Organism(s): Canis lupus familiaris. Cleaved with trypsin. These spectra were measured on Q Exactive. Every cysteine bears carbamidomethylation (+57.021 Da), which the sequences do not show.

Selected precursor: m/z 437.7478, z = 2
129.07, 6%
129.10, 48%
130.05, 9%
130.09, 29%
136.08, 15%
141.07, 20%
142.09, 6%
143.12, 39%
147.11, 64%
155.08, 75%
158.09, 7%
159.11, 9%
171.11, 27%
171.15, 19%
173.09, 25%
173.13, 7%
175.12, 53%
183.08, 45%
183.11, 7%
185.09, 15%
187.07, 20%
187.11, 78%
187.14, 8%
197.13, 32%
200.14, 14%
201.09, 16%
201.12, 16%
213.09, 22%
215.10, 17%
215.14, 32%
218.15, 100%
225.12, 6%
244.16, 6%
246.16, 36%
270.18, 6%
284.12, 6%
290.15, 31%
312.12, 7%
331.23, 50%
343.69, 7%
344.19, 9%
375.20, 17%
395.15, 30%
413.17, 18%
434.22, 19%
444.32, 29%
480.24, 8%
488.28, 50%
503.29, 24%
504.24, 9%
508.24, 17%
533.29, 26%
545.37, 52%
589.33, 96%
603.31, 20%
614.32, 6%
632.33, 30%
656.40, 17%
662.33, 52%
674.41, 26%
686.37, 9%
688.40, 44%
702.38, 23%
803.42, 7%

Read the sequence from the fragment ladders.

Precursor (2+) at m/z 437.7478: neutral mass 873.481 Da.

In the y series, reading runs from the C-terminus and begins at water plus a proton (19.018):
y1 147.11: +128.09 = K
y2 218.15: +71.04 = A
y3 331.23: +113.08 = L/I
y4 444.32: +113.09 = L/I
y5 545.37: +101.05 = T
y6 674.41: +129.04 = E
Intact peptide (MH+) less the final y ion: 200.08 = a gap consistent with A + E

These singly charged ions give only part of the sequence: <gap 200.08>ETLLAK. Any L could be I.

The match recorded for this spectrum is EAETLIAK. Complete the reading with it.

200.08 Da is EA, whose residues add up to 200.080.
Peptide mass: 873.481 Da (calculated).

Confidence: near certain, 99%
Annotated peaks:
y1-H2O+	129.10
y1-NH3+	130.09
y1+	147.11
a2+	173.09
b2-H2O+	183.08
y2-H2O+	200.14
b2+	201.09
y2-NH3+	201.12
y2+	218.15
b3-H2O+	312.12
y3+	331.23
b4-H2O+	413.17
y4+	444.32
y5+	545.37
y6-H2O+	656.40
y6+	674.41
Likely co-fragmented peptide: ADVTLEAR, charge 2, m/z 437.74; its peaks: y1+ 175.12, b2+ 187.07, y2+ 246.16, y3+ 375.20, y4+ 488.28, y5+ 589.33, y6+ 688.40, y7+ 803.42